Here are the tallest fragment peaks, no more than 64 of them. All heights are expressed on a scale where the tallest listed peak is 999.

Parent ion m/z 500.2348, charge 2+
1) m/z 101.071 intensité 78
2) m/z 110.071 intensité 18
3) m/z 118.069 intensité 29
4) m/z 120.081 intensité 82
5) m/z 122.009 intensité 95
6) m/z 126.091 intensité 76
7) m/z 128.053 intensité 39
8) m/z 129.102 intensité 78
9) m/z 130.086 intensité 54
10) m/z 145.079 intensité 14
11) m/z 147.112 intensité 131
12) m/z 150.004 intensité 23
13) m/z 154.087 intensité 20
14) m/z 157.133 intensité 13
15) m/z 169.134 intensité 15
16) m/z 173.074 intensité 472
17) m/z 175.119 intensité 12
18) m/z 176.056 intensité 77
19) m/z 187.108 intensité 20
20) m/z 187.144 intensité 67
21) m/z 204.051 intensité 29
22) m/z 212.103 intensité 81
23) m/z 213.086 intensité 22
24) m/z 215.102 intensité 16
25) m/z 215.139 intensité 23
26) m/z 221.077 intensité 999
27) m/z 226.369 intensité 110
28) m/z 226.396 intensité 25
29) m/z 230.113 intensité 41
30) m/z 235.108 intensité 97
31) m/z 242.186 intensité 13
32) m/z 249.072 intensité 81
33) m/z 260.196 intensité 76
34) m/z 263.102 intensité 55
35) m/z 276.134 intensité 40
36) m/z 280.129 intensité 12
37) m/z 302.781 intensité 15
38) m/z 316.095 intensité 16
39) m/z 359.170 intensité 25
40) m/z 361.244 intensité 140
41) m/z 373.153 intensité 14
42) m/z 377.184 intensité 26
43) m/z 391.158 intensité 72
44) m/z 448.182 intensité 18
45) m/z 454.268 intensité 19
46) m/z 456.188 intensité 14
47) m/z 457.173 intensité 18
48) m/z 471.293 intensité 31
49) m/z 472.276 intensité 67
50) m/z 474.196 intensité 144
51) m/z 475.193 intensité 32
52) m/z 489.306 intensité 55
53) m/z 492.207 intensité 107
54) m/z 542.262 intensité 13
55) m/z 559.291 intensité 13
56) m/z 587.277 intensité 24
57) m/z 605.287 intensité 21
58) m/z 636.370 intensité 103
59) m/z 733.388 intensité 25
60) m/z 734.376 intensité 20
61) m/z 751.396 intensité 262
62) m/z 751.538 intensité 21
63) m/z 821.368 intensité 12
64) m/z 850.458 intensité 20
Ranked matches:
1. C[Methylthio]VDFQTLK (99%)
Monoisotopic mass: 998.4565 Da
Intensity explained: 69%
Protein match: DNA replication licensing factor MCM5 (MCM5, P33992)
Location: 221-228
Peak assignments: 221.077 [a2], 751.396 [y6], 361.244 [y3], 147.112 [y1], 492.207 [internal DFQT], 636.370 [y5], 235.108 [internal DF-28], 122.009 [a1], 120.081 [imm. F], 249.072 [b2], 212.103 [internal QT-18], 129.102 [y1-18], 101.071 [imm. Q], 260.196 [y2], 391.158 [internal DFQ], 472.276 [y4-17], 187.144 [internal TL-28], 489.306 [y4], 263.102 [internal DF], 130.086 [y1-17], 230.113 [internal QT], 276.134 [internal FQ], 471.293 [y4-18], 377.184 [internal FQT], 359.170 [internal FQT-18], 733.388 [y6-18], 215.139 [internal TL], 187.108 [internal VD-28], 734.376 [y6-17], 850.458 [y7], 215.102 [internal VD], 242.186 [y2-18]

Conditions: Species: Homo sapiens. Experimental condition: strain: HEK293T; material: whole-cell lysate; extract: none (whole-cell digest); pool: Control-PEROXO and HA-PEROXO cells combined, high pH fractionated. The enzyme used for digestion was trypsin. Acquisition was done on Q Exactive HF-X.